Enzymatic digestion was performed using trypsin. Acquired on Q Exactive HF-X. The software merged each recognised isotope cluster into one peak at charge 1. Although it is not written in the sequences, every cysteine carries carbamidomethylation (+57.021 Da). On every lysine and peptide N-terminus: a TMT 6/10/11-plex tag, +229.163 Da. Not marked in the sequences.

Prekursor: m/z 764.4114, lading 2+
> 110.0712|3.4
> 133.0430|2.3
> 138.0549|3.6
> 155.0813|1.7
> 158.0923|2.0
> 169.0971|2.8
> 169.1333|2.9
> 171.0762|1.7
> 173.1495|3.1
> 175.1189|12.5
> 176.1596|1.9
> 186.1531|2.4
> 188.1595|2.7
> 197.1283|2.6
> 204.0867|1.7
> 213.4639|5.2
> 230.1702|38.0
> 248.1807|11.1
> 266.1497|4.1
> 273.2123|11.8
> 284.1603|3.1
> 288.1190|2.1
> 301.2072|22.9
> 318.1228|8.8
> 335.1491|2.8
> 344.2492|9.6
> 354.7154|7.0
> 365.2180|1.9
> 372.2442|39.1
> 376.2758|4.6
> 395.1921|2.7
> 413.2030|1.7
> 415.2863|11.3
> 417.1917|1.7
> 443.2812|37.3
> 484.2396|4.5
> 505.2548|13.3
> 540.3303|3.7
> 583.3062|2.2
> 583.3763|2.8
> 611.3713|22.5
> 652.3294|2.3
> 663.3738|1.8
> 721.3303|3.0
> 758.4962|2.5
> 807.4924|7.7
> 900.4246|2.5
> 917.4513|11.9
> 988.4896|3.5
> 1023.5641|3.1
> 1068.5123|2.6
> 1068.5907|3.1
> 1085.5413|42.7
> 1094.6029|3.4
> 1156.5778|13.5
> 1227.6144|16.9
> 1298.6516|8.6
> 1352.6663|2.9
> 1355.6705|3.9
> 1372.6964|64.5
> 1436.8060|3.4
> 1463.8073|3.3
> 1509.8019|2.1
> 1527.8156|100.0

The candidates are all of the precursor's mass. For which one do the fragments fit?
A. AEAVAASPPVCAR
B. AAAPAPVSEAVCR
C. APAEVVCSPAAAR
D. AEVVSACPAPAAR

B. Counting the matched b and y ions gives 5 for A, 17 for B, 3 for C and 4 for D.

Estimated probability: 99%
Fragment assignments: Imm-C(cam) at 133.0430, y(1)-NH3+ at 158.0923, int(AP) at 169.0971, int(PV-CO) at 169.1333, y(1)+ at 175.1189, int(PV) at 197.1283, whole tag at 230.1702, int(PAP) at 266.1497, a(1)+ at 273.2123, int(PVS) at 284.1603, int(SEA) at 288.1190, b(1)+ at 301.2072, y(2)-NH3+ at 318.1228, y(2)+ at 335.1491, a(2)+ at 344.2492, int(PAPV) at 365.2180, b(2)+ at 372.2442, int(PVSE) at 413.2030, a(3)+ at 415.2863, y(3)-NH3+ at 417.1917, b(3)+ at 443.2812, int(PVSEA) at 484.2396, y(4)+ at 505.2548, b(4)+ at 540.3303, int(PVSEAV) at 583.3062, a(5)+ at 583.3763, b(5)+ at 611.3713, y(6)+ at 721.3303, b(7)+ at 807.4924, y(8)-NH3+ at 900.4246, y(8)+ at 917.4513, y(9)+ at 988.4896, b(9)+ at 1023.5641, y(10)-NH3+ at 1068.5123, y(10)+ at 1085.5413, b(10)+ at 1094.6029, y(11)+ at 1156.5778, y(12)+ at 1227.6144, precursor+ at 1527.8156